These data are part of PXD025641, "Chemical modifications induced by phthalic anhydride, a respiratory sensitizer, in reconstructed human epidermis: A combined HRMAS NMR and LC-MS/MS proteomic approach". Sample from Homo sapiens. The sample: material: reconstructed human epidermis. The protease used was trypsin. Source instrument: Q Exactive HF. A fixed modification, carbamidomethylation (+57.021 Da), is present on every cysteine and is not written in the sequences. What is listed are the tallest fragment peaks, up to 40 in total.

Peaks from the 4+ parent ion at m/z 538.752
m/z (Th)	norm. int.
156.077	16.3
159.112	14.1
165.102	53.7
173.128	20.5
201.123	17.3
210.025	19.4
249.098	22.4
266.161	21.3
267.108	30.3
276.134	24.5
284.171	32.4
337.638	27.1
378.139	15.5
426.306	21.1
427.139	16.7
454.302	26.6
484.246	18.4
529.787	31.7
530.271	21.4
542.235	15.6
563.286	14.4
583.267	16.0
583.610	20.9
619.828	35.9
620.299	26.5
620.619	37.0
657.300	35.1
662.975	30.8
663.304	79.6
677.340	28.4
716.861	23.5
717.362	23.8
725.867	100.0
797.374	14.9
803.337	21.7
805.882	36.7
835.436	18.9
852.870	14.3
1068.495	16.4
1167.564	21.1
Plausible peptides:
1) FQEHCPDLERQEAEVHK: 99%
Chemical formula: C91H138N28O31S
Theoretical neutral mass: 2150.9804 Da
Backbone bonds with an ion: 7 of 16
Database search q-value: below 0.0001
Protein: Periplakin (PPL, O60437)
Protein positions: 690-706
Order not shown by the fragments: F1-Q2, E3-H4, E9-V15, H16-K17
What each peak is: 725.867 y12++ | 805.882 y13++ | 619.828 y10++ | 284.171 y2 | 677.340 y11++ | 276.134 b2 | 717.362 y12-H2O++ M+1 | 716.861 y12-H2O++ | 266.161 y2-H2O | 484.246 y12+++ | 427.139 internal EHC | 542.235 b4 | 797.374 y13-NH3++ | 563.286 y9++